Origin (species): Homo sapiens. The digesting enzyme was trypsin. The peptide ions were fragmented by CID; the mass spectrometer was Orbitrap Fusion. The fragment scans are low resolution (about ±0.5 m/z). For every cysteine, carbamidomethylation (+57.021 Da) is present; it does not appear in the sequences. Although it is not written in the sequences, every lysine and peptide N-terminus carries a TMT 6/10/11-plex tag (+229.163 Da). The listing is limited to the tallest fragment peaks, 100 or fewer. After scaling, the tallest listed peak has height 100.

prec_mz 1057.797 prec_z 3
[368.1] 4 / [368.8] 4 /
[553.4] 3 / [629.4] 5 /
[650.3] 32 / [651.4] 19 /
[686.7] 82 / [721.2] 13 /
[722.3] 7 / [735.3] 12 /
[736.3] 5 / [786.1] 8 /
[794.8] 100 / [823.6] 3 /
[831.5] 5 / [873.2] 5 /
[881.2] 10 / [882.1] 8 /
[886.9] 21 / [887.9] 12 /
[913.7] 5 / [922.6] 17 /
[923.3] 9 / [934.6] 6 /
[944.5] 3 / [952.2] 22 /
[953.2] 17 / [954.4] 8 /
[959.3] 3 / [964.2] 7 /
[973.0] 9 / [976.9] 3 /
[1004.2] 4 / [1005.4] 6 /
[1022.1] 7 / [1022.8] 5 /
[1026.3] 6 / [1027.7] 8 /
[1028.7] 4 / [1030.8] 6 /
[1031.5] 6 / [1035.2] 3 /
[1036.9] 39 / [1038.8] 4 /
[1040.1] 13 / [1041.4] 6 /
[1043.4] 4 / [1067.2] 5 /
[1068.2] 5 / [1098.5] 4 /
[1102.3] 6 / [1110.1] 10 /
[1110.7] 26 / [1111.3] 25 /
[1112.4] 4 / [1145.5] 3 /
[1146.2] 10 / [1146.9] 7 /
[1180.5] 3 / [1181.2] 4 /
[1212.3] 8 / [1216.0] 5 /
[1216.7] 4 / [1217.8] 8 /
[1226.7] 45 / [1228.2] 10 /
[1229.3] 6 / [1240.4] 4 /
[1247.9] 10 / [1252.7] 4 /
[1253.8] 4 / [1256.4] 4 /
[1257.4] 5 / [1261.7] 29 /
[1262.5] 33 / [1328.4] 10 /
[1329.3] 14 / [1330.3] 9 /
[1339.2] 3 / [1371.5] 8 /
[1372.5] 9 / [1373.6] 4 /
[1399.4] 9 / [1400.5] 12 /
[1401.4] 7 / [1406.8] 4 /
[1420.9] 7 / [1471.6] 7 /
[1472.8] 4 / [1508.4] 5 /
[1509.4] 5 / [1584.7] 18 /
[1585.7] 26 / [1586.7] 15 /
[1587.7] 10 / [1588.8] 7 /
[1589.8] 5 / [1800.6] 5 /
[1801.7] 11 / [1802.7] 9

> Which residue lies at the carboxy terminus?
It is arginine (R).

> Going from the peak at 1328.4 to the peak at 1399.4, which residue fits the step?
Observed 71.0, residue mass 71.0, matched to alanine (A).

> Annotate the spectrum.
y5 553.4, y6 +P 650.3, y7 +A 721.2, y8 +C 881.2, y9 +A 952.2, y12 +TCD 1328.4, y13 +A 1399.4, y15 +GQ 1584.7, y17 +TD 1800.6, b4 735.3, b4++ 368.1, b8 1256.4, b9 +D 1371.5, b9++ 686.7, b11++ +TD 794.8, b13++ +GQ 886.9, b14++ +A 922.6, b15++ +T 973.0, b17++ +CD 1110.7, b18++ +A 1146.2, b20++ +CA 1261.7, y7 isotope 722.3, b4 isotope 736.3, y9 isotope 953.2

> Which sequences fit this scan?
RFSDTCFLDTDGQATCDACAPGYTGR
Confidence: 0.99

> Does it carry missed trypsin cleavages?
1; cleavage was missed after R1.